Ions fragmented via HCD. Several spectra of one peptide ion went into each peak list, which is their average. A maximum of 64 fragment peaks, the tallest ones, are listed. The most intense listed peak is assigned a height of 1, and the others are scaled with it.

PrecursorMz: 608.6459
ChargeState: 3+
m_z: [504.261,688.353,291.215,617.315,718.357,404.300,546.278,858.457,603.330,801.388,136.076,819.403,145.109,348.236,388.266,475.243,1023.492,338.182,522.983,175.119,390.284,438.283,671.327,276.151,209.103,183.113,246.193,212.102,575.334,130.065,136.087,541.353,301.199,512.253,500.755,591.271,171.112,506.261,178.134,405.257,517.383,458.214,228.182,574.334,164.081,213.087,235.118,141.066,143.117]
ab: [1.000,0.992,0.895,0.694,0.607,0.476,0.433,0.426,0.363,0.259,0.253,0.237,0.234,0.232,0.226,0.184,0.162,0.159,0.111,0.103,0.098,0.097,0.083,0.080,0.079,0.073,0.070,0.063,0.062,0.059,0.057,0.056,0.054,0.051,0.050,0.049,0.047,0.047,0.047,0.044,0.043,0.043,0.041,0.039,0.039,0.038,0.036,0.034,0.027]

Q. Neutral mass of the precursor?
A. Result 1822.916 Da; calc: (m/z − 1.00728) × 3.

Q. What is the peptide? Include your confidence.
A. (itraq4)-MLDVDTFGIAAAHYR
Estimated confidence: 0.99

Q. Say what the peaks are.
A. 504.261 = b3, 688.353 = y6, 617.315 = y5, 718.357 = b5, 546.278 = y4, 858.457 = y8, 603.330 = b4, 801.388 = b6-H2O, 136.076 = immonium Y, 819.403 = b6, 145.109 = cleaved tag, 475.243 = y3, 1023.492 = b8, 338.182 = y2, 175.119 = y1, 671.327 = y6-NH3, 276.151 = b1, 209.103 = int AH, 575.334 = a4, 171.112 = int GI, 458.214 = y3-NH3, 143.117 = int GI-CO

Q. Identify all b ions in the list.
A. b1, b3, b4, b5, b6 and b8.

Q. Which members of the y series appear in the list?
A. y1, y2, y3, y4, y5, y6 and y8.

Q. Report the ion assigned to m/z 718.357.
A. m/z 718.357, ion b5, the first 5 residues (MLDVD), charge 1+.